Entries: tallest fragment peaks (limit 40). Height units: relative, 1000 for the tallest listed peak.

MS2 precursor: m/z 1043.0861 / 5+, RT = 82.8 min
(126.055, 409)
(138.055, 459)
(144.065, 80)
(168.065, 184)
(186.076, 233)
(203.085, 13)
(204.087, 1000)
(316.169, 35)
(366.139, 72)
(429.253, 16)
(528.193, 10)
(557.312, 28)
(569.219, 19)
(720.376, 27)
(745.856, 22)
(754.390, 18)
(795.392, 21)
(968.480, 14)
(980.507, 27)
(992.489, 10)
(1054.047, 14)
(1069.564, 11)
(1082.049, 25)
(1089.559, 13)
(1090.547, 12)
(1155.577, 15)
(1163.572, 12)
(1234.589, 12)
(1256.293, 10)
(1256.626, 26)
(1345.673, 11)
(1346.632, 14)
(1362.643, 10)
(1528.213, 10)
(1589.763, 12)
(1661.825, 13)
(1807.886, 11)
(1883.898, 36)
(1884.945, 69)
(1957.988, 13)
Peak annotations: none made
Assignment: not identified
Precursor neutral mass: 5210.394 Da

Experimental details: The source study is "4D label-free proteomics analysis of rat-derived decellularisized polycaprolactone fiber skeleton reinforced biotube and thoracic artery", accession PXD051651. Origin (species): Rattus norvegicus. Sample conditions: material: decellularized polycaprolactone fiber reinforced biotube. The digest was prepared with trypsin. The fragmentation method was HCD, and the measurements were made on Orbitrap Fusion.